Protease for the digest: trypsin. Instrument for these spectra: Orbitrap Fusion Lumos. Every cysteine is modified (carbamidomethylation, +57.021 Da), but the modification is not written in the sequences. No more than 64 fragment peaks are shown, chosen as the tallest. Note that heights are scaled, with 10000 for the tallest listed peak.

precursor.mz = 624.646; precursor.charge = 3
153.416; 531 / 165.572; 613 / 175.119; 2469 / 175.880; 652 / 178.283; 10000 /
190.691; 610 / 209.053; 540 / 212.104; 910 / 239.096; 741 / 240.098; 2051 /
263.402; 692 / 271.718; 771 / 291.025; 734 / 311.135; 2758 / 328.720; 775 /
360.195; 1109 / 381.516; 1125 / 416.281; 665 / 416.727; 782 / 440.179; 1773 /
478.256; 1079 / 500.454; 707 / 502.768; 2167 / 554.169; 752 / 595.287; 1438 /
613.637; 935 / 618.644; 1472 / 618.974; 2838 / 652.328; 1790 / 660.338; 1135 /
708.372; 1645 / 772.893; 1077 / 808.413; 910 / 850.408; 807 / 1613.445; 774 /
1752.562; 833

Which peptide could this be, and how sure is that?
- [-17.0265]-QQAELLSDREHNHRR - 99%

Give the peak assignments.
| m/z | ion |
|---|---|
| 175.119 | y1 |
| 360.195 | y5++ |
| 502.768 | y7++ |
| 660.338 | y10++ |
| 240.098 | b2 |
| 311.135 | b3 |
| 440.179 | b4 |
| 595.287 | y9-NH3++ |
| 708.372 | y11-NH3++ |
| 772.893 | y12-NH3++ |
| 808.413 | y13-NH3++ |
| 212.104 | a2 |
| 618.644 | parent-H2O+++ |
| 618.974 | parent-NH3+++ |

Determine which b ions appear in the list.
b2, b3 and b4.

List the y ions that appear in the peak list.
y1, y5, y7 and y10.

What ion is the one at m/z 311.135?
m/z 311.135 corresponds to b3, i.e. the first 3 residues (QQA), charge 1+.

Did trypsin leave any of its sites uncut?
n = 2; after R9 and R14.